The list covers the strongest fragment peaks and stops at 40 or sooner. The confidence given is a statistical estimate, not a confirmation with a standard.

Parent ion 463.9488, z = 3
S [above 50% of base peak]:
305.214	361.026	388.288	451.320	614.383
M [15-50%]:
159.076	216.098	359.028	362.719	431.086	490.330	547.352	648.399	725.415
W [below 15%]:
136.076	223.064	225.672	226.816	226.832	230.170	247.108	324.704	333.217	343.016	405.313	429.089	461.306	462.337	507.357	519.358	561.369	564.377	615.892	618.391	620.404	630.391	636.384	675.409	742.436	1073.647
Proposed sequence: TGGK[TMTpro]QYK[TMTpro], confident, 99%
Modified residues: a TMTpro tag on K4 and a TMTpro tag on K7; Formula: C50[13C]14H106N12[15N]4O17; Monoisotopic mass: 1388.8273 Da; Explained intensity: 51%; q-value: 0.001; Species: Bdellovibrio bacteriovorus; Precursor neutral mass: 1388.825 Da
Annotated peaks:
136.076 → Imm-Y
159.076 → b2
216.098 → b3
305.214 → whole tag
324.704 → b4²⁺
451.320 → y1
547.352 → int(GGK[TMTpro])
614.383 → y2
618.391 → int(GK[TMTpro]Q)
620.404 → a4
630.391 → b4-H2O
636.384 → y6-NH3²⁺
648.399 → b4
675.409 → int(GGK[TMTpro]Q)
725.415 → y3-NH3
742.436 → y3

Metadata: Protein digestion was performed with trypsin. The mass spectrometer used for acquisition was Orbitrap Fusion Lumos.